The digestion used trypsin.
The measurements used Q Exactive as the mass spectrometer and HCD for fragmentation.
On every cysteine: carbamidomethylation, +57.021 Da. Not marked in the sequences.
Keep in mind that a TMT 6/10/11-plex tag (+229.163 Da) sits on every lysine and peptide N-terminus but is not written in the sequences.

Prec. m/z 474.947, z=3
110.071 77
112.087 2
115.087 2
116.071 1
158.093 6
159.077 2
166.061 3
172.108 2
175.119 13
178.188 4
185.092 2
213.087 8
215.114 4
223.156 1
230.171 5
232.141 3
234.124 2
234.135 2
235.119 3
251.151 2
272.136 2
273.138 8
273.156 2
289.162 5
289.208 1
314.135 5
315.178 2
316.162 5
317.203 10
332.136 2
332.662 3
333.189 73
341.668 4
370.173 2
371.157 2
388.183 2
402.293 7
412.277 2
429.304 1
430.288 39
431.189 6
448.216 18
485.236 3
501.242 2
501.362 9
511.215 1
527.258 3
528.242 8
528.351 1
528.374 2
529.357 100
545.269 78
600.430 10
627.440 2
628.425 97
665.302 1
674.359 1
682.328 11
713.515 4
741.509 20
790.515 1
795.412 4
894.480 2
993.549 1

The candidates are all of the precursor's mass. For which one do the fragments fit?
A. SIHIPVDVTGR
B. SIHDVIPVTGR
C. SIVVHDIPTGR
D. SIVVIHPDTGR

D
Per candidate, the matched b and y ions number 6 for A, 6 for B, 10 for C and 16 for D.

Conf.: 99%
Peak assignments: 110.07 is immonium H | 112.09 is immonium R-NH3 | 158.09 is y1-NH3 | 159.08 is internal TG | 175.12 is y1 | 185.09 is internal PD-CO | 213.09 is internal PD | 215.11 is y2-NH3 | 223.16 is internal IH-CO | 230.17 is intact tag | 232.14 is y2 | 235.12 is internal HP | 251.15 is internal IH | 273.14 is y5(2+) | 289.21 is a1 | 314.14 is internal PDT | 315.18 is y3-H2O | 316.16 is y3-NH3 | 317.20 is b1 | 332.66 is y6-H2O(2+) | 333.19 is y3 | 341.67 is y6(2+) | 371.16 is internal PDTG | 402.29 is a2 | 412.28 is b2-H2O | 430.29 is b2 | 431.19 is y4-NH3 | 448.22 is y4 | 501.36 is a3 | 527.26 is y5-H2O | 528.24 is y5-NH3 | 529.36 is b3 | 545.27 is y5 | 600.43 is a4 | 628.43 is b4 | 665.30 is y6-NH3 | 682.33 is y6 | 713.52 is a5 | 741.51 is b5 | 795.41 is y7 | 894.48 is y8 | 993.55 is y9